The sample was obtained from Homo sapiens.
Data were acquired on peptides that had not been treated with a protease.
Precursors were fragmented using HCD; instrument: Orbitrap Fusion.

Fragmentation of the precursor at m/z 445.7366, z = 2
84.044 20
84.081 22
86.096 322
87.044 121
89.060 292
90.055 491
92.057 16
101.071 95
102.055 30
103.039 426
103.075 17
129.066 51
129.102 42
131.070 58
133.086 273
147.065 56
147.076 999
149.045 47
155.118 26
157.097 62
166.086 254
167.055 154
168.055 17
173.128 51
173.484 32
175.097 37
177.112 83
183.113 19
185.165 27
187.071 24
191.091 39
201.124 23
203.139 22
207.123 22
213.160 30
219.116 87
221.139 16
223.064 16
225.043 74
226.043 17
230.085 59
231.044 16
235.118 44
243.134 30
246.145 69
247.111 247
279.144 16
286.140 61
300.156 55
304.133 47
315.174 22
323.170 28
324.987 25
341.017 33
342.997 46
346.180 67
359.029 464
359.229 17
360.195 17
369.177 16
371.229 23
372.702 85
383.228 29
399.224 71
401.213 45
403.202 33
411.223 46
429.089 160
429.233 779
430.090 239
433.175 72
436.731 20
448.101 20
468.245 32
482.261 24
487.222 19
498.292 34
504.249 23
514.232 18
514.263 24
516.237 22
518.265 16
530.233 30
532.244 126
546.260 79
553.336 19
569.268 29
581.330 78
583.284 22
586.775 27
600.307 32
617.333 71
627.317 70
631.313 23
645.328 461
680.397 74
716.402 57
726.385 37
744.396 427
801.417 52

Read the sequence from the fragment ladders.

With a charge of 2+, the precursor at m/z 445.7366 amounts to 889.459 Da as a neutral molecule.

y ladder (C-terminus first), start = water + proton (19.018):
y1 90.055: +71.037 = A
y2 147.076: +57.021 = G
y3 246.145: +99.069 = V
y4 359.229: +113.084 = L/I
Mass difference, last y ion to MH+: 531.24 = a gap (residues unknown)

b ions in order from the N-terminus, measured from a proton (1.007):
b2 247.111: +246.104 = perhaps M(+15.99) + V (order unknown)
b3 346.180: +99.069 = V
b4 403.202: +57.022 = G
b5 532.244: +129.042 = E
b6 645.328: +113.084 = L/I
b7 744.396: +99.068 = V
b8 801.417: +57.021 = G
Between the last b ion and the whole peptide (MH+ - H2O): 71.04 = A

So far the sequence reads <246.104>VGELVGA, with masses in place of the unread parts. Each L may be isoleucine.

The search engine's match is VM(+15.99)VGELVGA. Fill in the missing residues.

VM(+15.99) weighs 246.104, for the gap of 246.104.
Its calculated mass is 889.458 Da, and the precursor gives 889.459.

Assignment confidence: 0.99
Fragment assignments:
imm E-H2O	84.044
imm L/I	86.096
y1	90.055
imm E	102.055
y2-H2O	129.066
y2	147.076
b2-CH4SO	183.113
a2	219.116
y3	246.145
b2	247.111
internal VGE	286.140
internal GEL	300.156
internal M(+15.99)VG	304.133
b3	346.180
y4	359.229
internal VGEL	399.224
b4	403.202
internal M(+15.99)VGE	433.175
prec-H2O^2	436.731
b5-CH4SO	468.245
a5	504.249
b5-H2O	514.232
b5	532.244
b6-CH4SO	581.330
a6	617.333
b6-H2O	627.317
b6	645.328
b7-CH4SO	680.397
a7	716.402
b7-H2O	726.385
b7	744.396
b8	801.417